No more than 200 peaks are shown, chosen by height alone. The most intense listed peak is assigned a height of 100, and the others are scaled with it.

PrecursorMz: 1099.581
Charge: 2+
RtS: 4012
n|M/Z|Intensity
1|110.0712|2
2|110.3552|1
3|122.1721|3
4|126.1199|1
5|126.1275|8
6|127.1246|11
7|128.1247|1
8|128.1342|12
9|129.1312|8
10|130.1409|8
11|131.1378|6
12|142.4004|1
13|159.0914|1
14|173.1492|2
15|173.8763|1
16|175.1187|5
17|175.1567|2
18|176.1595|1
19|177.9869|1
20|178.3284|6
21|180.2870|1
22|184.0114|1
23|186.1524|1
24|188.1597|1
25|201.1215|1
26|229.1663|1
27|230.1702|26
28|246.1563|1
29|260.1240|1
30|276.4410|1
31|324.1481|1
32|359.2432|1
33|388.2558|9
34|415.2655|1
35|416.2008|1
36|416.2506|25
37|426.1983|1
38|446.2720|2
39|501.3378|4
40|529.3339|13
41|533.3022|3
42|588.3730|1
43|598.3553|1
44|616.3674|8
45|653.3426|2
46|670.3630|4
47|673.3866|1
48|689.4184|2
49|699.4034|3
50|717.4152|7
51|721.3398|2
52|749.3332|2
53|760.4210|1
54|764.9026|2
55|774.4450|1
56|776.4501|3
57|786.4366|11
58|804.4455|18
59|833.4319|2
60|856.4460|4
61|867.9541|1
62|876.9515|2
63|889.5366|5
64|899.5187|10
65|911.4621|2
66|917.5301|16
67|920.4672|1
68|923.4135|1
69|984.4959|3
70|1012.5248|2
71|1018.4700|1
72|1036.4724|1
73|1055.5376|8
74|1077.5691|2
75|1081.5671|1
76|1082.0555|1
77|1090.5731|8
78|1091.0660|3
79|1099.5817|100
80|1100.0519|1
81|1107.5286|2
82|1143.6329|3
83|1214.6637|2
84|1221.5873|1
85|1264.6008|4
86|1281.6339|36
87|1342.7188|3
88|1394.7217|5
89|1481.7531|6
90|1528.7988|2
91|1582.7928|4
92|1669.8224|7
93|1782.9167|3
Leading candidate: (tmt)-WLSTSIPEAQWHSSLAR (0.99)
Modified residues: a TMT 6/10/11-plex tag on the N-terminus
Cleavages seen: 15 of 16
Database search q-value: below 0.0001
From protein: Fatty acid synthase (FASN, P49327)
Residues: 712-728
Organism: Homo sapiens
Stretches of unproven order: P7-E8
Peak labels: 1099.5817 precursor(2+) | 1281.6339 y11 | 230.1702 tag ion | 416.2506 b1 | 804.4455 b5 | 917.5301 b6 | 529.3339 b2 | 128.1342 reporter ion | 786.4366 b5-H2O | 127.1246 reporter ion | 899.5187 b6-H2O | 388.2558 a1 | 1090.5731 precursor-H2O(2+) | 1055.5376 y9 | 126.1275 reporter ion | 129.1312 reporter ion | 616.3674 b3 | 130.1409 reporter ion | 717.4152 b4 | 1669.8224 y15 | 1481.7531 y13 | 131.1378 reporter ion | 175.1187 y1 | 1394.7217 y12 | 889.5366 a6 | 856.4460 y7 | 670.3630 y6 | 1582.7928 y14 | 1264.6008 y11-NH3 | 501.3378 a2 | 1091.0660 precursor-H2O(2+)+i | 1782.9167 y16 | 533.3022 y5 | 1143.6329 b8 | 699.4034 b4-H2O | 984.4959 y8 | 776.4501 a5 | 1342.7188 b10 | 1214.6637 b9 | 876.9515 b13(2+) | 110.0712 imm(H) | 653.3426 y6-NH3 | 689.4184 a4 | 833.4319 b12(2+) | 749.3332 PEAQWH internal | 911.4621 b14-H2O(2+) | 446.2720 y4 | 1528.7988 b11 | 1012.5248 b16(2+) | 324.1481 WH internal | 426.1983 PEAQ internal | 588.3730 a3 | 920.4672 b14(2+) | 867.9541 b13-H2O(2+) | 246.1563 y2 | 359.2432 y3 | 598.3553 b3-H2O | 159.0914 imm(W) | 128.1247 reporter ion | 201.1215 LS internal | 126.1199 reporter ion

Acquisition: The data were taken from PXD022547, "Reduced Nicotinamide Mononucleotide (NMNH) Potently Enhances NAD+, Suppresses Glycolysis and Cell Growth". Biological source: Homo sapiens. Sample conditions: material: cultured cells. Digestion protease: trypsin. The fragmentation method was HCD, and the measurements were made on Orbitrap Fusion Lumos.